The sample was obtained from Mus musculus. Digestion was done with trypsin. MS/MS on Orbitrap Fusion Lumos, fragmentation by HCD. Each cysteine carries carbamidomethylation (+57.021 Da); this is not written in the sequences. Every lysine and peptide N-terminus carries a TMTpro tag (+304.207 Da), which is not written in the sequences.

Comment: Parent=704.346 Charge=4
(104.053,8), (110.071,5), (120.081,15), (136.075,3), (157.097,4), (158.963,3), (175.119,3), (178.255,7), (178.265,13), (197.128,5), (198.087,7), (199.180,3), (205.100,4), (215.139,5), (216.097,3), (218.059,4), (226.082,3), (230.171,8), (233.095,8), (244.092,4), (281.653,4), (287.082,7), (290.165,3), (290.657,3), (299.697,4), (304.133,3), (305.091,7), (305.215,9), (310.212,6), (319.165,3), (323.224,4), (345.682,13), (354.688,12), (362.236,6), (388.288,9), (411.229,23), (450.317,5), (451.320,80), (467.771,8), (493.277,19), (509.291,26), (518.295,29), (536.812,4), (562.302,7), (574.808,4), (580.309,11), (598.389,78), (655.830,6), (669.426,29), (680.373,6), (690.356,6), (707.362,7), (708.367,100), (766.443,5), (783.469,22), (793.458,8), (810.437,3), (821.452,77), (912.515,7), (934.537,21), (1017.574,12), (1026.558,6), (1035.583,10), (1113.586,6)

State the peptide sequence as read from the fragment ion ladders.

Taking the precursor at m/z 704.346 with its charge of 4+, we get a neutral mass of 2813.355 Da.

y ions: C-terminus first, starting mass water plus a proton (19.018):
y1 451.320: +432.302 = K(+304.21)
y2 598.389: +147.069 = F
y3 669.426: +71.037 = A
y4 783.469: +114.043 = N
y5 912.515: +129.046 = E
y6 1026.558: +114.043 = N
y7 1113.586: +87.028 = S
From the end of the y ladder to the whole peptide (MH+): 1700.78 = a stretch of undetermined residues

b series read N-terminus first; origin at a proton (1.007):
b1 362.236: +361.229 = G with the terminal +304.21
b2 493.277: +131.041 = M
b3 580.309: +87.032 = S
b4 708.367: +128.058 = Q
b5 821.452: +113.085 = L/I
b6 934.537: +113.085 = L/I
b7 1035.583: +101.046 = T

Across the two ladders, b 1035.583 to the complement of y 1113.586: 666.20 = a stretch of undetermined residues

These singly charged ions give only part of the sequence: GMSQLLT[gap 666.20]SNENAFK. Any L could be I.

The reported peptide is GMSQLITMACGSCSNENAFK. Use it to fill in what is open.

MAC[Carbamidomethyl]GSC[Carbamidomethyl] weighs 666.192, for the gap of 666.20.
Its calculated mass is 2813.347 Da, and the precursor gives 2813.355.

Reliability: 99%
Marked peaks:
104.053	Imm-M
120.081	Imm-F
197.128	int. IT-H2O
198.087	int. SQ-H2O
205.100	int. TM-CO
215.139	int. IT
216.097	int. SQ
218.059	int. CG
226.082	int. NE-H2O
233.095	int. TM
244.092	int. NE
287.082	int. CGS-H2O
299.697	y2^2
304.133	int. TMA
305.091	int. CGS
305.215	cleaved tag
362.236	b1
451.320	y1
493.277	b2
562.302	b3-H2O
580.309	b3
598.389	y2
669.426	y3
680.373	a4
690.356	b4-H2O
708.367	b4
766.443	y4-NH3
783.469	y4
793.458	a5
821.452	b5
912.515	y5
934.537	b6
1017.574	b7-H2O
1026.558	y6
1035.583	b7
1113.586	y7